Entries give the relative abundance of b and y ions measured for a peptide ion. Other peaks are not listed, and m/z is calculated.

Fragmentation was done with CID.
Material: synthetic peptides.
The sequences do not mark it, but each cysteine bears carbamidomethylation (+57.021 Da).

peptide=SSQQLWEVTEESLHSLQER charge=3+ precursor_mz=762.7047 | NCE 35
431.188 / 4 b4
432.220 / 1 y3
485.259 / 2 y8^2
544.273 / 10 b5
545.304 / 4 y4
549.781 / 2 y9^2
614.302 / 3 y10^2
632.336 / 3 y5
664.826 / 11 y11^2
714.360 / 14 y12^2
730.352 / 5 b6
769.395 / 3 y6
778.881 / 33 y13^2
859.394 / 1 b7
871.921 / 100 y14^2
928.463 / 44 y15^2
958.463 / 2 b8
992.492 / 45 y16^2
1056.521 / 12 y17^2

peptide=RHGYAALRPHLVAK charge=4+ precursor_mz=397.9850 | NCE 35
147.113 / 15 y1
176.098 / 4 b3^2
215.655 / 2 y4^2
218.150 / 7 y2
257.630 / 21 b4^2
284.184 / 3 y5^2
293.148 / 19 b5^2
294.167 / 16 b2
309.175 / 4 b8^3
311.871 / 1 y8^3
317.218 / 6 y3
328.667 / 5 b6^2
332.711 / 1 y6^2
335.550 / 9 y9^3
341.526 / 2 b9^3
351.189 / 25 b3
359.229 / 18 y10^3
387.213 / 19 b10^3
410.761 / 4 y7^2
413.584 / 6 y11^3
424.907 / 26 b11^3
430.302 / 6 y4
432.591 / 15 y12^3
457.930 / 15 b12^3
463.259 / 6 b8^2
467.303 / 26 y8^2
478.277 / 4 y13^3
481.609 / 26 b13^3
502.822 / 66 y9^2
511.786 / 3 b9^2
514.252 / 16 b4
538.340 / 100 y10^2
567.361 / 2 y5
580.315 / 33 b10^2
585.289 / 7 b5
619.872 / 7 y11^2
636.857 / 21 b11^2
648.383 / 9 y12^2
656.326 / 2 b6
664.414 / 3 y6
686.391 / 2 b12^2

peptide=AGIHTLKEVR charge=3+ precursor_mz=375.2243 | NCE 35
129.066 / 15 b2
175.119 / 33 y1
240.632 / 1 b5^2
242.150 / 3 b3
266.166 / 8 y4^2
274.187 / 33 y2
297.174 / 3 b6^2
322.708 / 7 y5^2
361.221 / 37 b7^2
403.230 / 27 y3
425.743 / 9 b8^2
441.761 / 75 y7^2
475.277 / 4 b9^2
480.257 / 6 b5
498.303 / 47 y8^2
526.814 / 100 y9^2
531.325 / 14 y4
593.341 / 7 b6
644.409 / 3 y5
745.457 / 4 y6

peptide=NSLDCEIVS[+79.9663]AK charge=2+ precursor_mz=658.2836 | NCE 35
202.082 / 8 b2
218.150 / 2 y2
299.154 / 3 y5^2
315.166 / 19 b3
363.675 / 1 y6^2
385.148 / 73 y3
430.193 / 17 b4
443.691 / 4 y7^2
484.217 / 100 y4
501.204 / 5 y8^2
557.746 / 21 y9^2
590.224 / 9 b5
597.301 / 15 y5
601.262 / 29 y10^2
719.266 / 4 b6
726.343 / 9 y6
832.351 / 11 b7
886.374 / 16 y7
931.419 / 19 b8
1001.401 / 59 y8
1114.485 / 32 y9
1169.454 / 3 b10

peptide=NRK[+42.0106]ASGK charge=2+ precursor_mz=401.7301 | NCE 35
147.113 / 29 y1
204.134 / 27 y2
256.651 / 6 b4^2
271.151 / 15 b2
291.166 / 48 y3
300.167 / 5 b5^2
328.677 / 5 b6^2
344.709 / 14 y6^2
362.203 / 15 y4
441.257 / 13 b3
512.294 / 71 b4
532.309 / 21 y5
599.326 / 60 b5
656.347 / 100 b6
688.410 / 3 y6

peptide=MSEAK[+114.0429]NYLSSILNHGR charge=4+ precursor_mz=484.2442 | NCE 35
185.103 / 1 y3^2
219.080 / 5 b2
232.140 / 1 y2
242.125 / 1 y4^2
295.163 / 1 y8^3
298.667 / 3 y5^2
331.152 / 4 b5^2
332.858 / 4 y9^3
348.122 / 3 b3
355.209 / 5 y6^2
369.199 / 3 y3
387.212 / 4 y10^3
388.174 / 5 b6^2
398.725 / 10 y7^2
419.159 / 6 b4
425.226 / 4 y11^3
442.241 / 100 y8^2
469.705 / 16 b7^2
498.783 / 66 y9^2
505.939 / 10 y12^3
526.247 / 8 b8^2
529.618 / 16 y13^3
568.279 / 1 b14^3
569.763 / 2 b9^2
572.632 / 18 y14^3
580.315 / 20 y10^2
587.286 / 1 b15^3
596.326 / 15 y5
601.643 / 46 y15^3
613.280 / 2 b10^2
637.336 / 10 y11^2
661.297 / 7 b5
669.822 / 1 b11^2
709.410 / 1 y6
758.405 / 5 y12^2
775.340 / 2 b6
793.924 / 2 y13^2
796.442 / 1 y7
938.404 / 2 b7

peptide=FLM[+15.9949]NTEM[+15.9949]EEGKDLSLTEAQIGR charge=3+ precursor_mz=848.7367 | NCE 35
261.160 / 2 b2
345.224 / 11 y3
387.709 / 1 y7^2
408.195 / 6 b3
444.251 / 3 y8^2
473.283 / 19 y4
522.238 / 3 b4
544.320 / 56 y5
623.286 / 6 b5
665.870 / 3 y12^2
671.786 / 4 b11^2
673.363 / 58 y6
694.381 / 15 y13^2
729.300 / 34 b12^2
752.328 / 4 b6
758.902 / 5 y14^2
774.410 / 100 y7
785.842 / 21 b13^2
823.423 / 7 y15^2
829.358 / 14 b14^2
885.900 / 21 b15^2
887.495 / 51 y8
896.941 / 15 y16^2
899.364 / 4 b7
936.424 / 27 b16^2
961.462 / 21 y17^2
974.527 / 75 y9
1000.945 / 21 b17^2
1011.986 / 16 y18^2
1028.406 / 11 b8
1036.464 / 22 b18^2
1069.008 / 49 y19^2
1087.611 / 12 y10
1100.493 / 23 b19^2
1142.525 / 49 y20^2
1157.449 / 42 b9
1185.546 / 11 b21^2
1199.067 / 3 y21^2
1202.638 / 8 y11
1214.470 / 5 b10
1342.565 / 4 b11
1457.592 / 2 b12
1570.676 / 3 b13
1657.708 / 2 b14
1770.792 / 1 b15

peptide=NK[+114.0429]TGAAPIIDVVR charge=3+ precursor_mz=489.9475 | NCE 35
175.119 / 3 y1
229.622 / 2 b3^2
244.645 / 1 y4^2
274.187 / 4 y2
301.187 / 11 y5^2
329.169 / 7 b6^2
357.188 / 4 b2
357.729 / 1 y6^2
373.256 / 14 y3
377.696 / 17 b7^2
406.255 / 100 y7^2
434.238 / 24 b8^2
441.774 / 5 y8^2
458.236 / 3 b3
477.293 / 8 y9^2
548.293 / 6 b10^2
556.327 / 8 y11^2
586.294 / 3 b5
597.828 / 4 b11^2
601.367 / 29 y5
647.362 / 2 b12^2
657.331 / 35 b6
677.396 / 2 y12^2
714.451 / 5 y6
811.504 / 5 y7
867.468 / 8 b8

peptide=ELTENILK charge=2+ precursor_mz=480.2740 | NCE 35
147.113 / 54 y1
243.134 / 14 b2
260.197 / 64 y2
359.211 / 100 y6^2
373.281 / 25 y3
487.324 / 75 y4
616.366 / 50 y5
700.351 / 4 b6
717.414 / 68 y6
813.435 / 4 b7

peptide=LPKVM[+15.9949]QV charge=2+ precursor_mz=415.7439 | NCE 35
211.144 / 8 b2
246.145 / 8 y2
293.175 / 1 b5^2
339.239 / 5 b3
357.204 / 29 b6^2
359.202 / 100 y6^2
393.180 / 27 y3
438.307 / 4 b4
492.249 / 4 y4
585.343 / 15 b5
620.344 / 25 y5
713.401 / 14 b6
717.396 / 49 y6